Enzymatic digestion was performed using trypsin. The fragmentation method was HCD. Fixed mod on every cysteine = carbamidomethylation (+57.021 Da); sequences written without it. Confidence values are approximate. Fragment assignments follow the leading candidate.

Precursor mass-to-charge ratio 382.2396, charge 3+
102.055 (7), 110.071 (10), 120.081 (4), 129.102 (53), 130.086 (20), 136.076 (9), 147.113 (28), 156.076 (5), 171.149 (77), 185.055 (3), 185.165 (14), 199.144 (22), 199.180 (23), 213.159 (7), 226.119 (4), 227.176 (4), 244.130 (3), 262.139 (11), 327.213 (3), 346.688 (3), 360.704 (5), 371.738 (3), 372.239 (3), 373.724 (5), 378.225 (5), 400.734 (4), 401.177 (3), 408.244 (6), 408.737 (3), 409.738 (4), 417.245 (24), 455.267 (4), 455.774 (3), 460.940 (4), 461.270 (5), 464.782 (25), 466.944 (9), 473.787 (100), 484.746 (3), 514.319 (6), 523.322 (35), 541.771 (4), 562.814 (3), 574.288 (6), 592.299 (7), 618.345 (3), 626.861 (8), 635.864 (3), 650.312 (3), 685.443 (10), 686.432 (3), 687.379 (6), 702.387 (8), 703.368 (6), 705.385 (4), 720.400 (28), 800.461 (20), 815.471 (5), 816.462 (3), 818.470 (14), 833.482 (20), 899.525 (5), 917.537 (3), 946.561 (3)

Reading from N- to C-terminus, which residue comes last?
Lysine (K).

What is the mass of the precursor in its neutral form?
1143.697 Da; that is (m/z − 1.00728) times 3.

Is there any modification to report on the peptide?
No.

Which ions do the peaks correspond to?
- 129.102: y1-H2O
- 130.086: y1-NH3
- 147.113: y1
- 171.149: a2
- 185.165: internal-VL-CO
- 199.144: b2
- 199.180: internal-LI-CO
- 213.159: internal-VL
- 227.176: internal-LI
- 244.130: y2-H2O
- 262.139: y2
- 360.704: y6++
- 408.244: y7-H2O++
- 417.245: y7++
- 464.782: y8-H2O++
- 473.787: y8++
- 514.319: y9-H2O++
- 523.322: y9++
- 702.387: y6-H2O
- 703.368: y6-NH3
- 720.400: y6
- 815.471: y7-H2O
- 816.462: y7-NH3
- 833.482: y7
- 946.561: y8

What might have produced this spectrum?
VVLISRSKDK, 99%

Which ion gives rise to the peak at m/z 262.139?
m/z 262.139: y2, the last 2 residues (DK), charge 1+.

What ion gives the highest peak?
It is y8++ at m/z 473.787: the last 8 residues (LISRSKDK), charge 2+.